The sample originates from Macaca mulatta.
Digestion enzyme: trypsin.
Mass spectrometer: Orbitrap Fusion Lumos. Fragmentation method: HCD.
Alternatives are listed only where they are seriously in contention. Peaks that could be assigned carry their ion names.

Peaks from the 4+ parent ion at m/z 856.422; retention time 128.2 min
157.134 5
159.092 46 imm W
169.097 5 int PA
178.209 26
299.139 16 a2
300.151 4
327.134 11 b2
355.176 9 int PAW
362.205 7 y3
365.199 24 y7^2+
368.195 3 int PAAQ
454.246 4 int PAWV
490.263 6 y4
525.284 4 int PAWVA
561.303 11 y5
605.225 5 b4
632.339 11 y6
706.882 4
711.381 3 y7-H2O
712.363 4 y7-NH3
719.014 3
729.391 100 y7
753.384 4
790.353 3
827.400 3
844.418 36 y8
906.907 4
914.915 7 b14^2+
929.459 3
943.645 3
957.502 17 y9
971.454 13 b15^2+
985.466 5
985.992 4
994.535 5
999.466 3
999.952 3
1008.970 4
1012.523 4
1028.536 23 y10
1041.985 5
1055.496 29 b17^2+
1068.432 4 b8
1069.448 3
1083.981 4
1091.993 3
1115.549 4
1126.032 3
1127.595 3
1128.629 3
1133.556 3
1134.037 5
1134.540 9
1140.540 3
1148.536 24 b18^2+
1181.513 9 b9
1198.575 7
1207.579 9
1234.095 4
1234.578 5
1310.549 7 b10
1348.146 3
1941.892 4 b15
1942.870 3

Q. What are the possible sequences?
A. YYYDGKDYIEFNKEIPAWVALDPAAQNTK
Reliability: confident
Could also be: none in contention